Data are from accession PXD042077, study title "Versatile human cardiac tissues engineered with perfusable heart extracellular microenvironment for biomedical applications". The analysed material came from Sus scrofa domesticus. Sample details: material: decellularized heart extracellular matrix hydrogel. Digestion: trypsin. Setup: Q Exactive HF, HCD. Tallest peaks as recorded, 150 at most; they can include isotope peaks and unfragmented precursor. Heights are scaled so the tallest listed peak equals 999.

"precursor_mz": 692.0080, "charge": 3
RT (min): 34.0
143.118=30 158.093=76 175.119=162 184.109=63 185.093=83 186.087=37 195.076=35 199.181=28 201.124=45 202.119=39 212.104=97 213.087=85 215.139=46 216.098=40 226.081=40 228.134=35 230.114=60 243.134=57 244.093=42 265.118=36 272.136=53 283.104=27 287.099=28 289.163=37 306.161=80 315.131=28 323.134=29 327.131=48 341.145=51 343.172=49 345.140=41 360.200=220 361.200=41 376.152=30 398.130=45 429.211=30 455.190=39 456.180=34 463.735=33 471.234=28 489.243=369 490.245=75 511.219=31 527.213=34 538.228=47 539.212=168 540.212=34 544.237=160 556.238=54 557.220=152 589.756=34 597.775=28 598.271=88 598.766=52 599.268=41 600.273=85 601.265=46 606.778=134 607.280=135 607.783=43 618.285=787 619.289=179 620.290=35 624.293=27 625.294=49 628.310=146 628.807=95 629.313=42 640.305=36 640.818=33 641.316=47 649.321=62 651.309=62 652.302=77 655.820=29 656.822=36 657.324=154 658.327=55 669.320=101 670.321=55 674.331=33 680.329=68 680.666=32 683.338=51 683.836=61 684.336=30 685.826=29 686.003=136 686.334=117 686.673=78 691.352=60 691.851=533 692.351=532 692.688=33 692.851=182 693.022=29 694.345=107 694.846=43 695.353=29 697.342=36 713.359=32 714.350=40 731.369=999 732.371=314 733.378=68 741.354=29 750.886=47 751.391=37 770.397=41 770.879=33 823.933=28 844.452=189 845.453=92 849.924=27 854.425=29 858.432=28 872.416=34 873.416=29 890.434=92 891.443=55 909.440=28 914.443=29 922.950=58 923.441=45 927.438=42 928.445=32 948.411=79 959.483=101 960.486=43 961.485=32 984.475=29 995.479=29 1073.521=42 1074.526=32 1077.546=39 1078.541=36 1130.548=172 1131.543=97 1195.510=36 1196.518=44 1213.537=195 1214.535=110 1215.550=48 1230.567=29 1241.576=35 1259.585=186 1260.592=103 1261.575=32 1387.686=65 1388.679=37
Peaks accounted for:
175.12 → y1
289.16 → y2
360.20 → y3
489.24 → y4
618.29 → y5
731.37 → y6
844.45 → y7
959.48 → y8
1073.52 → y9
1130.55 → y10
1259.59 → y11
1387.69 → y12
694.35 → y12++
750.89 → y13++
858.43 → y15++
922.95 → y16++
649.32 → y17+++
230.11 → b2
1230.57 → b11
158.09 → y1-NH3
272.14 → y2-NH3
343.17 → y3-NH3
471.23 → y4-H2O
600.27 → y5-H2O
601.27 → y5-NH3
713.36 → y6-H2O
714.35 → y6-NH3
1241.58 → y11-H2O
685.83 → y12-NH3++
849.92 → y15-NH3++
212.10 → b2-H2O
213.09 → b2-NH3
341.15 → b3-H2O
455.19 → b4-H2O
556.24 → b5-H2O
557.22 → b5-NH3
669.32 → b6-H2O
927.44 → b8-NH3
463.74 → b8-H2O++
984.48 → b9-NH3
1213.54 → b11-NH3
606.78 → b11-H2O++
202.12 → a2
686.00 → precursor-H2O+++
186.09 → internal AN
215.14 → internal TL
216.10 → internal NT
226.08 → internal EN-H2O
243.13 → internal LE
244.09 → internal EN
287.10 → internal GND
315.13 → internal EAN
327.13 → internal TEN-H2O
345.14 → internal TEN
429.21 → internal KEGN
361.20 → y3 iso1
490.25 → y4 iso1
607.28 → b11-H2O++ iso1
607.78 → b11-H2O++ iso2
619.29 → y5 iso1
620.29 → y5 iso2
670.32 → b6-H2O iso1
686.33 → precursor-H2O+++ iso1
686.67 → precursor-H2O+++ iso2
694.85 → y12++ iso1
695.35 → y12++ iso2
732.37 → y6 iso1
733.38 → y6 iso2
751.39 → y13++ iso1
845.45 → y7 iso1
928.45 → b8-NH3 iso1
960.49 → y8 iso1
961.49 → y8 iso2
1074.53 → y9 iso1
1131.54 → y10 iso1
1214.54 → b11-NH3 iso1
1260.59 → y11 iso1
1388.68 → y12 iso1
Putative peptide: QTENTLKEGNDILEEANR
Match probability: 99%
Molecular formula: C84H140N26O35 | Theoretical neutral mass: 2072.9974 Da | Mass error: +2.3 ppm | Intensity explained: 62% | Bonds covered: 16 of 17 | Neutral mass: 2073.002 Da | Order not shown by the fragments: N4-T5